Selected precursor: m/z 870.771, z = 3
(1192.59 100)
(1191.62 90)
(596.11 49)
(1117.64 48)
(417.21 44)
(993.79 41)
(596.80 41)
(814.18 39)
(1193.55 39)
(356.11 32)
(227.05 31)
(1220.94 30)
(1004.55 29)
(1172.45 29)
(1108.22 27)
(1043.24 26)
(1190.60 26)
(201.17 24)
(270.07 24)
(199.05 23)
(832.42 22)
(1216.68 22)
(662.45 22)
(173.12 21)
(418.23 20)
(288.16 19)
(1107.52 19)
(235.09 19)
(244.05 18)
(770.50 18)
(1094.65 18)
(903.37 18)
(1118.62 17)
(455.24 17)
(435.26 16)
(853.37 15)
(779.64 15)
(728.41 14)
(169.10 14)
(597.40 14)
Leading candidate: VAPEEVSEVIFGHVLTAGCGQNPTR 0.99
Chemical formula: C113H180N32O37S; Calculated mass: 2609.2908 Da; Share of listed intensity explained: 34%; Cleavages seen: 11 of 24
Peak labels: 832.42 = y8, 903.37 = y9, 1004.55 = y10, 1117.64 = y11, 1216.68 = y12, 779.64 = y15²⁺, 993.79 = y19²⁺, 1043.24 = y20²⁺, 1107.52 = y21²⁺, 1172.45 = y22²⁺, 1220.94 = y23²⁺, 814.18 = y23³⁺, 770.50 = y15-H2O²⁺, 597.40 = y5-H2O or a6, 1118.62 = y11 13C

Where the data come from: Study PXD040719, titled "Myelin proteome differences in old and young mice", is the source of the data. Sample: Mus musculus. Protein digestion was performed with trypsin. The mass spectrometer used was Orbitrap Fusion Lumos, with HCD as the fragmentation method. Low-resolution MS/MS; allow 0.5 m/z on fragment masses.